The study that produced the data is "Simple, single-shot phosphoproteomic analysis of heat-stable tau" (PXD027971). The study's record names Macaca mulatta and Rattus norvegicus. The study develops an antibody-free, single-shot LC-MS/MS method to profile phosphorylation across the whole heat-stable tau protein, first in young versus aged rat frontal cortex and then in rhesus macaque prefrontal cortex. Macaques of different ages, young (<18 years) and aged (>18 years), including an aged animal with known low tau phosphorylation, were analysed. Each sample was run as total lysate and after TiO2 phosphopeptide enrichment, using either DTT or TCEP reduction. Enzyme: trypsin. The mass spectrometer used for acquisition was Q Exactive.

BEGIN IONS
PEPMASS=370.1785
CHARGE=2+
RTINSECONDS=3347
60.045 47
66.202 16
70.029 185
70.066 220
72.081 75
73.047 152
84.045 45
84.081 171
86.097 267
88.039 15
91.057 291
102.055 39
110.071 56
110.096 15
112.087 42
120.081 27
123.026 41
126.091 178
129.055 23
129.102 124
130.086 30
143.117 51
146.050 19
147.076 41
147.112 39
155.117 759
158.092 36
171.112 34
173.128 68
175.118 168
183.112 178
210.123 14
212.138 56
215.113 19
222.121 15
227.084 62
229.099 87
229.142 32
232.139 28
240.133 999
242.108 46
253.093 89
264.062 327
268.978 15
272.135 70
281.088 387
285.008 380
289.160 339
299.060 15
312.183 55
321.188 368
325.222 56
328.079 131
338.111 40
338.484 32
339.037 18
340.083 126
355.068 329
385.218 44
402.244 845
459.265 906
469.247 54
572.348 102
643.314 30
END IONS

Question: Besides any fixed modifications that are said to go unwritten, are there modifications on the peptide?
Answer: Yes. On the peptide: phosphorylation on S1.

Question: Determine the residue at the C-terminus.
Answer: R (arginine).

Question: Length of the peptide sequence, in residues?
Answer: 7 amino acid residues.

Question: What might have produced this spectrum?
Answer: S[Phospho]LGLGGR (0.99)

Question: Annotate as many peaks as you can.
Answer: 86.097 imm L/I; 112.087 imm R-NH3; 143.117 int(LG-CO); 158.092 y1-NH3; 171.112 int(LG); 175.118 y1; 183.112 b2-H3PO4; 215.113 y2-NH3; 232.139 y2; 240.133 b3-H3PO4; 253.093 a2; 272.135 y3-NH3; 281.088 b2; 289.160 y3; 321.188 precursor-H3PO4++; 338.111 b3; 385.218 y4-NH3; 402.244 y4; 459.265 y5; 572.348 y6